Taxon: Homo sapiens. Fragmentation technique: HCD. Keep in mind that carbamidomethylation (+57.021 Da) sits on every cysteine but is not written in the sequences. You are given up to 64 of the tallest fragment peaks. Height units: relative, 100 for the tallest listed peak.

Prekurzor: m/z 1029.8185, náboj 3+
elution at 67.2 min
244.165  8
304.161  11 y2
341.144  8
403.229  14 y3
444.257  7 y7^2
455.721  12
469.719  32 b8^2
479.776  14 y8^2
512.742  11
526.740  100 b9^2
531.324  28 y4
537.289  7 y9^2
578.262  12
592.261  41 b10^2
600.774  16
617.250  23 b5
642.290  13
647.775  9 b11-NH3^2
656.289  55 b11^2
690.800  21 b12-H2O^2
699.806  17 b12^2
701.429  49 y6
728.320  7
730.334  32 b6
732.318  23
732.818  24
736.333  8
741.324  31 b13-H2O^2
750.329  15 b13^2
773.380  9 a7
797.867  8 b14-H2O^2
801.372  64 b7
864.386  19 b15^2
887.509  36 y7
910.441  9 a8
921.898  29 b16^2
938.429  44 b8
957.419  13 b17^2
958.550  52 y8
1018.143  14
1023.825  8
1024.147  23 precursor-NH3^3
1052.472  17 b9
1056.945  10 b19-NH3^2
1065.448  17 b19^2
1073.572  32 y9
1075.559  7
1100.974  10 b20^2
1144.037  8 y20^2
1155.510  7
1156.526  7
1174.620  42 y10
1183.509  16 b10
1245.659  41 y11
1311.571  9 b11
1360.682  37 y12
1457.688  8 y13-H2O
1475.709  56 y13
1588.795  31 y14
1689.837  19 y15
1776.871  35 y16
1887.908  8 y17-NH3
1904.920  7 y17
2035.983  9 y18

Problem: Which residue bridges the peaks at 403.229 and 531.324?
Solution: Gap 128.095: lysine (K), residue mass 128.095.

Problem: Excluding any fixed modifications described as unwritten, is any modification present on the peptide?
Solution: Nope.

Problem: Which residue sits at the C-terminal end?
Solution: It is arginine (R).

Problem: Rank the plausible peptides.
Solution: SDREEIAHNMQSTLDDATDAWGIKVER
Est. probability: 99%